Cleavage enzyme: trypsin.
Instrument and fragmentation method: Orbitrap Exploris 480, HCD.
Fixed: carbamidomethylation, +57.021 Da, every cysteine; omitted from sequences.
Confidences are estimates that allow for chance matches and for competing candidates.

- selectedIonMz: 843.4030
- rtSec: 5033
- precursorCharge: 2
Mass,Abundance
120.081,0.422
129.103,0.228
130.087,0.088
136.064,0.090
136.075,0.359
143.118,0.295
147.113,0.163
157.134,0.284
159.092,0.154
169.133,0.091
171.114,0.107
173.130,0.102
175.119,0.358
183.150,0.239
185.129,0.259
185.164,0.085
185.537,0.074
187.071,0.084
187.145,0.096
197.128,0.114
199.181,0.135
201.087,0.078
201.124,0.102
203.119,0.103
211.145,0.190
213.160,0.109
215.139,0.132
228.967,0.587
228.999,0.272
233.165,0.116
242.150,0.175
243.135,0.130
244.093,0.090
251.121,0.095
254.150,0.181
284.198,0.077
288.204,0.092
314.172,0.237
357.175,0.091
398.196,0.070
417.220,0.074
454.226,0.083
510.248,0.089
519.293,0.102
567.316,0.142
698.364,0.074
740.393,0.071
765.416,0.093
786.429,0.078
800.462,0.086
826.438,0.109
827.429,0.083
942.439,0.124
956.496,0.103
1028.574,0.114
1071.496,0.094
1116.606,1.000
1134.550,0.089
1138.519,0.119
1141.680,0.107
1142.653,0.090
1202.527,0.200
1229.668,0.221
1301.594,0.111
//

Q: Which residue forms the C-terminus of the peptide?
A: K, that is, lysine.

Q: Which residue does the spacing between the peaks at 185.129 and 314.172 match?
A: Gap of 129.043 observed, consistent with residue mass 129.043 for glutamate (E).

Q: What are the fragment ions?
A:
* 147.113 = y1
* 510.248 = y4
* 942.439 = y8
* 1071.496 = y9
* 1202.527 = y10
* 1301.594 = y11
* 185.129 = b2
* 314.172 = b3
* 129.103 = y1-H2O
* 130.087 = y1-NH3
* 157.134 = a2
* 120.081 = immonium F

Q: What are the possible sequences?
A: ALEAVMEGFEVMTMK (very strong, 99%)

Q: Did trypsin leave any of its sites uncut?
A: The peptide contains none.

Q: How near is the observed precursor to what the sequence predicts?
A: Computed m/z 843.4010, giving +2.4 ppm error.

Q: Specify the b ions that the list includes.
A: b2 and b3.